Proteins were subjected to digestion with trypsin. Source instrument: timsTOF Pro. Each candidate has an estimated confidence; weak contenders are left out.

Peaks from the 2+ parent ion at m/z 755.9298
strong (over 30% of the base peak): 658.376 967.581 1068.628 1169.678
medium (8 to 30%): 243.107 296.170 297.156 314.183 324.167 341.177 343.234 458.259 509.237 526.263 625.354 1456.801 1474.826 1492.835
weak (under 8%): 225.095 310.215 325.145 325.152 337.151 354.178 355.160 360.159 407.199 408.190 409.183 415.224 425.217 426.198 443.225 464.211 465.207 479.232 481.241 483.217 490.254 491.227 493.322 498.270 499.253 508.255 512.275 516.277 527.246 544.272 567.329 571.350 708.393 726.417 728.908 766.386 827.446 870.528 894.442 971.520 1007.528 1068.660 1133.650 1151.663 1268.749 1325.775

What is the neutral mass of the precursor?
The calculation (m/z − 1.00728) × 2 returns 1509.845 Da.

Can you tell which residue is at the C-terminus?
K, that is, lysine.

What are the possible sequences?
ANGVTTPLVSIDPVK
Chance of being right: 98%

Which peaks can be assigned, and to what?
967.581: y(9) | 1169.678: y(11) | 1068.628: y(10) | 658.376: y(6) | 343.234: y(3) | 243.107: b(3) | 526.263: b(6)-H2O | 625.354: internal PLVSID | 458.259: y(4) | 324.167: b(4)-H2O | 426.198: b(5)-NH3 | 425.217: b(5)-H2O | 544.272: b(6) | 325.152: b(4)-NH3 | 1325.775: y(13) | 443.225: b(5) | 527.246: b(6)-NH3 | 516.277: a(6) | 1268.749: y(12) | 870.528: y(8) | 225.095: b(3)-H2O | 1151.663: y(11)-H2O

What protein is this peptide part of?
TonB-dependent outer membrane channel HutA (hutA, A0A0H3CA06), residues 611 to 625.

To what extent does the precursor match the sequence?
theoretical_mz=755.9274; error=+3.2 ppm.